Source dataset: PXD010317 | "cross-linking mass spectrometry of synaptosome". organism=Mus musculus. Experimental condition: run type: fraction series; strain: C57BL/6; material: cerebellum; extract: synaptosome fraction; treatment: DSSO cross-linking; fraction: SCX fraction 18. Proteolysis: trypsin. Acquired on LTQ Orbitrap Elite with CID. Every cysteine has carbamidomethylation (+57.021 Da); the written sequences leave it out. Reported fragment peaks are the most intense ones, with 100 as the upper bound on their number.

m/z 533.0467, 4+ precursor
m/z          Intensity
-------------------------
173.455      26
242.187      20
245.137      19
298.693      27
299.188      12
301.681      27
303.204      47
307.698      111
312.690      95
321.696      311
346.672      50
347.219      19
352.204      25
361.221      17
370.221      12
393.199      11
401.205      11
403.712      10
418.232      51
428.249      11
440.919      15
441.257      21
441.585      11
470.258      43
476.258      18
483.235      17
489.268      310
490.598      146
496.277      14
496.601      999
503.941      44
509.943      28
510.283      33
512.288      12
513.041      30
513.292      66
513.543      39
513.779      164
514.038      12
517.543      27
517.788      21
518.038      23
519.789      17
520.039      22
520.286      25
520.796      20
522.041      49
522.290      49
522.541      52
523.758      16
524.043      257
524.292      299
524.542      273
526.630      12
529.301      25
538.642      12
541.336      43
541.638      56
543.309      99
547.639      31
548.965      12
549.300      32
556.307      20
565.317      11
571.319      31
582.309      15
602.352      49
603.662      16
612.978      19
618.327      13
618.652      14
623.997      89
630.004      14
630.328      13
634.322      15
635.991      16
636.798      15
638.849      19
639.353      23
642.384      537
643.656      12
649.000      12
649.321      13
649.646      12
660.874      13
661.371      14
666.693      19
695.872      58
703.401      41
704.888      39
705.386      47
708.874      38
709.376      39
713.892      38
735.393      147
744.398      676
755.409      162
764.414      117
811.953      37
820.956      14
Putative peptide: LKGELTPNLHPPETIADGVK
Est. probability: 0.99
Alternative assignments: none found
Mods: none | Chemical formula: C95H157N25O30 | Theoretical neutral mass: 2128.1528 Da | Precursor mass error: +2.3 ppm | Bonds covered: 13 of 19 | Taxon: Mus musculus | Precursor neutral mass: 2128.158 Da | Stretches of unproven order: L1-K2, G3-E4, P11-E13, G18-K20
Identified fragments: y14 3+ (496.601), y14 2+ (744.398), b6 (642.384), b6 2+ (321.696), y5 (489.268), y10 2+ (513.779), b14-H2O 2+ (755.409), y14-H2O 2+ (735.393), b14 2+ (764.414), b10-H2O 2+ (543.309), b6-H2O 2+ (312.690), y13 2+ (695.872), y4 (418.232), y6 (602.352), y3 (303.204), b13-H2O 2+ M+1 (705.386), b5 (541.336), y7 (703.401), b13-H2O 2+ (704.888), b13 2+ (713.892), b15-H2O 2+ (811.953), b16 3+ (571.319), b15 3+ (547.639), b14 3+ (509.943), y6 2+ (301.681), y7 2+ (352.204), y12 2+ M+1 (639.353), b2 (242.187), y5 2+ (245.137), y12 2+ (638.849), b13 3+ (476.258), b7-H2O 2+ (361.221), y11 2+ (582.309), y18 3+ (630.004), b15 2+ (820.956), b7 2+ (370.221), y4-NH3 (401.205), b4 (428.249)